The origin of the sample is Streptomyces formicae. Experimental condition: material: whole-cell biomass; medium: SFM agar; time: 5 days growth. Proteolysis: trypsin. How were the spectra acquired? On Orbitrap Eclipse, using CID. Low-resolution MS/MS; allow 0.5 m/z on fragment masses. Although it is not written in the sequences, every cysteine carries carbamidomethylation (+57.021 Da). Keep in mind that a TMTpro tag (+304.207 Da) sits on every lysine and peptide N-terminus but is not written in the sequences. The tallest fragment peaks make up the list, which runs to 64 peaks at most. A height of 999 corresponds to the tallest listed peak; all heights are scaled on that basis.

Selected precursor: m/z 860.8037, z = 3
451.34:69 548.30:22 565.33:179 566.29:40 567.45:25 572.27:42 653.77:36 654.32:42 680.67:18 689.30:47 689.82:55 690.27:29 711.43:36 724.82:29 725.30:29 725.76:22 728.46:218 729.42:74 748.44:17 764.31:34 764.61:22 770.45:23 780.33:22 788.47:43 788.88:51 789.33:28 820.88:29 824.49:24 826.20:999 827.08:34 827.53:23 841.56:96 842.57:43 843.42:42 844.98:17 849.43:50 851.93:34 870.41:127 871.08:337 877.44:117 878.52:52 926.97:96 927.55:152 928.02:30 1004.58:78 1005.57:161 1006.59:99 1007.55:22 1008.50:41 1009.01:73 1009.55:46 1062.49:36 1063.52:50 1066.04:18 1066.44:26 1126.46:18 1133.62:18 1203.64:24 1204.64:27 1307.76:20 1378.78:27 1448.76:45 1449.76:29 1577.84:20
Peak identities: y1 = 451.34; y2-NH3 = 548.30; y2 = 565.33; y2 isotope = 566.29; y3 = 728.46; y3 isotope = 729.42; b5 = 764.31; y11 2+ = 788.47; y4-NH3 = 824.49; y4 = 841.56; y4 isotope = 842.57; b14 2+ = 870.41; b6 = 877.44; b6 isotope = 878.52; b15 2+ = 926.97; y5 = 1004.58; b7 = 1005.57; b7 isotope = 1006.59; b16 2+ = 1008.50; b8 = 1062.49; y7 = 1203.64; b12 = 1448.76; b12 isotope = 1449.76
Candidates: {"ATTDAIQGPFAAQYLYNK": "99%"}
PTMs: only the fixed ones
Theoretical neutral mass: 2579.3881 Da
Bonds covered: 11 of 17
Species: Streptomyces formicae
Stretches of unproven order: A1-A5, P9-A11